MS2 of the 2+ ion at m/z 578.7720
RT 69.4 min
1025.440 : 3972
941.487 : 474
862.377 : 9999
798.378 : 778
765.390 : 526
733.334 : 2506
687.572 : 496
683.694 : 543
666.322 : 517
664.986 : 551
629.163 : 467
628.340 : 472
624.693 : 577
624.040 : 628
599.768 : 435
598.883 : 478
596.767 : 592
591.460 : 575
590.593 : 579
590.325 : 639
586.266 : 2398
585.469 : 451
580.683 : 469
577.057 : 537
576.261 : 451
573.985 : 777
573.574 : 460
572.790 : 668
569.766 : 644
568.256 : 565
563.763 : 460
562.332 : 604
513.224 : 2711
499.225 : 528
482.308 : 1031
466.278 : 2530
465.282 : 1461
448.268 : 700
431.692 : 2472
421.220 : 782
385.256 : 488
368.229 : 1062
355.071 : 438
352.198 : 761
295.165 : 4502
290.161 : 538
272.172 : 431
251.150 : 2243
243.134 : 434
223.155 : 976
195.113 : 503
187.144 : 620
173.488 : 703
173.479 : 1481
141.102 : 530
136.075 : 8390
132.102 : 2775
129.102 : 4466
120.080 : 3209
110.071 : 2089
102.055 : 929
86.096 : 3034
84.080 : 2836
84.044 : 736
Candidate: HLTSM(ox)FEYL (prob. 99%)
Formula: C53H77N11O16S
Theoretical neutral mass: 1155.5270 Da
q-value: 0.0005
From protein: Cyclin-dependent kinase 9 (CDK9, P50750)
Protein positions: 331-339
Protein's organism: Homo sapiens
Precursor neutral mass: 1155.529 Da
Order not shown by the fragments: H1-L2, S4-M5
Fragment matches:
* 84.044 = immonium E-H2O
* 86.096 = immonium L/I
* 102.055 = immonium E
* 110.071 = immonium H
* 120.080 = immonium F
* 132.102 = y1+
* 136.075 = immonium Y
* 223.155 = a2+
* 251.150 = b2+
* 295.165 = y2+
* 352.198 = b3+
* 421.220 = b4-H2O+
* 431.692 = b7++
* 513.224 = b8++
* 568.256 = b5-H2O+
* 569.766 = p-H2O++
* 586.266 = b5+
* 733.334 = b6+
* 798.378 = b7-CH4SO+
* 862.377 = b7+
* 1025.440 = b8+

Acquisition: Species sampled: Homo sapiens. Recorded for this sample: run type: fraction series; strain: SK-N-MC expressing HLA-A*02:01; material: cells; health: Ewing sarcoma; treatment: interferon gamma; dose: 100 IU/mL; time: 24 h; extract: HLA class I peptides (bb7.2 immunoprecipitation); fraction: 6. There was no protease digestion in this experiment. The measurements used Orbitrap Fusion as the mass spectrometer and HCD for fragmentation.